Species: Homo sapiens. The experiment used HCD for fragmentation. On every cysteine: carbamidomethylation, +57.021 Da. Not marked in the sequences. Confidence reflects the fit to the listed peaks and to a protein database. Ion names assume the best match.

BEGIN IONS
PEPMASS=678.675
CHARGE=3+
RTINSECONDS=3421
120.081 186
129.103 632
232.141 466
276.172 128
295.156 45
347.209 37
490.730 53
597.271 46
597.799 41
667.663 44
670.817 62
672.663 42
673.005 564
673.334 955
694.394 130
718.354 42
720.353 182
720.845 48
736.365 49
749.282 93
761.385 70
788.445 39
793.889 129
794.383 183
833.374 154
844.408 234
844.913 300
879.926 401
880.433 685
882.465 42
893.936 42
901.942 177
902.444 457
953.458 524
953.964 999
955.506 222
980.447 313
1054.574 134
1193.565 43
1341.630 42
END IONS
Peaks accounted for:
232.141,y2 +GR
295.156,y5(2+) +NKD
718.354,y6 +E
833.374,y7 +D
980.447,y8 +F
490.730,y8(2+)
1193.565,y10 +NV
670.817,y11(2+) +F
720.353,y12(2+) +V
793.889,y13(2+) +F
844.408,y14(2+) +T
879.926,y15(2+) +A
953.458,y16(2+) +F
276.172,b2 +KF
347.209,b3 +A
694.394,b6 +TFV
955.506,b8 +FN
1054.574,b9 +V
901.942,b15(2+)
673.005,p-NH3(3+)
120.081,immonium F
673.334,p-NH3(3+) iso1
844.913,y14(2+) iso1
880.433,y15(2+) iso1
953.964,y16(2+) iso1
Best match: KFATFVFNVFDENKDGR, 0.99
Elemental formula: C94H136N24O27
Theoretical neutral mass: 2033.0007 Da
Bond coverage: 13 of 16